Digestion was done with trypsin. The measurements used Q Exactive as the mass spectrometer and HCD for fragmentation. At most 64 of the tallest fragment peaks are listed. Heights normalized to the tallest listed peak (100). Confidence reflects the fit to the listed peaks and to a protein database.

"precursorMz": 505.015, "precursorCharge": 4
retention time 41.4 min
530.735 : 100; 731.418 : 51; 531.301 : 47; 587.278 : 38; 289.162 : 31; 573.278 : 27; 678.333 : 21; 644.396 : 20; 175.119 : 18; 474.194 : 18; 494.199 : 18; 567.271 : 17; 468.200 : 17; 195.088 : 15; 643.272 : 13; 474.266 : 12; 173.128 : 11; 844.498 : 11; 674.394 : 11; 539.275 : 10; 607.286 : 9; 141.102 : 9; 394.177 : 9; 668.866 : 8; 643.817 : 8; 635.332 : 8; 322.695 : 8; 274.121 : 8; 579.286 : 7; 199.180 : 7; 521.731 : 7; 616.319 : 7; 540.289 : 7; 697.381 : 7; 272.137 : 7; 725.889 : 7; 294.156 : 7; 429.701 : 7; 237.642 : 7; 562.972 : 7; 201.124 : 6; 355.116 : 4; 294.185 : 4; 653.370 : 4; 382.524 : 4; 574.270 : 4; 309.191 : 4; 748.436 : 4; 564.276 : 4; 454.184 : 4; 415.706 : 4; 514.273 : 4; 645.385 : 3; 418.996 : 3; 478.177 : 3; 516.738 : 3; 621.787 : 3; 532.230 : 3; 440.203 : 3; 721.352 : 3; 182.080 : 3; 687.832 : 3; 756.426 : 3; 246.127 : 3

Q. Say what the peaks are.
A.
175.119  y1 +R
289.162  y2 +N
531.301  y3 +K[+114.0429]
322.695  y4++ +L
731.418  y5 +S
844.498  y6 +L
725.889  y12++
562.972  y14+++ +HV
635.332  y16+++ +C[+57.0215]G
274.121  b2 +LC[+57.0215]
468.200  b4 +GH
567.271  b5 +V
721.352  b7 +PG
429.701  b8++ +H
530.735  b10++ +SD
587.278  b11++ +I
643.817  b12++ +L
272.137  y2-NH3
514.273  y3-NH3
521.731  b10-H2O++
678.333  b13-H2O++
246.127  a2
539.275  a5
173.128  internal LS-CO
195.088  internal GH
201.124  internal LS
294.156  internal GHV
355.116  internal C[+57.0215]GH
454.184  internal C[+57.0215]GHV
494.199  internal PGHSD
607.286  internal PGHSDI

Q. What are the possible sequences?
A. LC[+57.0215]GHVPGHSDILSLK[+114.0429]NR, probability 99%

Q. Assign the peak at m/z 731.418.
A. mz=731.418; ion=y5; description=the last 5 residues (SLKNR), charge 1+

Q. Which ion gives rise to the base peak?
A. For m/z 530.735, the assignment is b10++: the first 10 residues (LCGHVPGHSD), charge 2+.